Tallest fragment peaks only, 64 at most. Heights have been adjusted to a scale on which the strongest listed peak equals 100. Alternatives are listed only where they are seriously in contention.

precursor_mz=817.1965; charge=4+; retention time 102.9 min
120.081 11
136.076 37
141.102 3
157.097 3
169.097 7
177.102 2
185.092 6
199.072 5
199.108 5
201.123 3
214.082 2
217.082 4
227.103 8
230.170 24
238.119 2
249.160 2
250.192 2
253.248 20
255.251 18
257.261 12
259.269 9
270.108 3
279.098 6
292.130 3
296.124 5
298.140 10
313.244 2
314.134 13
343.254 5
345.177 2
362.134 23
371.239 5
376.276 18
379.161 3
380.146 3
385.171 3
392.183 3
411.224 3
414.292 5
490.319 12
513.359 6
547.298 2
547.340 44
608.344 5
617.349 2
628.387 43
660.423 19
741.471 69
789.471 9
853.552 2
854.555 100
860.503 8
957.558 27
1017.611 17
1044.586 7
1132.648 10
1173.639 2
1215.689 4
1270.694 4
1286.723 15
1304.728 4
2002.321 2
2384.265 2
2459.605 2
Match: (tmt)-IAVDLLYDTALISSGFSPESPAELGNK(tmt) - secure
Mods: a TMT 6/10/11-plex tag on the N-terminus and a TMT 6/10/11-plex tag on K27
Elemental formula: C142[13C]8H239N31[15N]2O47
Calculated mass: 3264.7535 Da
Precursor error: +1.0 ppm
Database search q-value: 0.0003
Protein match: Histidine kinase/HSP90-like ATPase domain-containing protein (KIW84_022757, A0A9D4YFN9)
Protein's organism: Pisum sativum
Order not fixed by the main ion series: T9-A10, L11-S17
What each peak is:
376.276 y1
490.319 y2
547.340 y3
660.423 y4
789.471 y5
860.503 y6
957.558 y7
1044.586 y8
1173.639 y9
1270.694 y10
343.254 b1
414.292 b2
513.359 b3
628.387 b4
741.471 b5
854.555 b6
1017.611 b7
1132.648 b8
1304.728 b10
1215.689 b9-H2O
1286.723 b10-H2O
141.102 int(PA-CO)
157.097 int(SP-CO)
169.097 int(PA)
185.092 int(SP)
199.072 int(DT-H2O)
199.108 int(PE-CO)
201.123 int(IS)
217.082 int(DT)
227.103 int(PE)
279.098 int(YD)
292.130 int(SGF)
296.124 int(SPE-H2O)
298.140 int(PAE)
314.134 int(SPE)
345.177 int(ISSG)
362.134 int(YDT-H2O)
379.161 int(SSGF)
380.146 int(YDT)
385.171 int(ESPA)
392.183 int(LYD)
411.224 int(PAEL)
120.081 Imm-F
136.076 Imm-Y
230.170 intact tag

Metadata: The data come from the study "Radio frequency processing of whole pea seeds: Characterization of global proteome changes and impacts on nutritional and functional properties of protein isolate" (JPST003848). Organism(s): Lathyrus oleraceus subsp. oleraceus. Sample details: material: seed protein isolate. Peptides were produced with trypsin as the protease. What were the spectra measured on? Q Exactive.